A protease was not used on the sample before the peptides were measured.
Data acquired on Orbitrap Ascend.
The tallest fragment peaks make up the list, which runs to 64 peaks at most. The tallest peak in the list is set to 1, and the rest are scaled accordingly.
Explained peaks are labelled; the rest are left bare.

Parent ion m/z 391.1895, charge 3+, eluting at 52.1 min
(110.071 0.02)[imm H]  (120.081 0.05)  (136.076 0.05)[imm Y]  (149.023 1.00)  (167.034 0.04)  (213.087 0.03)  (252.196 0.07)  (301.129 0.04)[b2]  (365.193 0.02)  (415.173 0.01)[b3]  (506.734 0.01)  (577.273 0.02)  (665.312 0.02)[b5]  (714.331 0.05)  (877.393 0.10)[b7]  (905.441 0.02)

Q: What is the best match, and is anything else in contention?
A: {"YHNLHPDYI": "very strong, 99%"}

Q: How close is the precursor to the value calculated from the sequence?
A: Theoretical m/z = 391.1892, thus error = +0.7 ppm.

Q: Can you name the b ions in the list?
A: b2, b3, b5 and b7.

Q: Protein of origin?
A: DNA excision repair protein ERCC-1 (ERCC1, P07992), residues 145 to 153.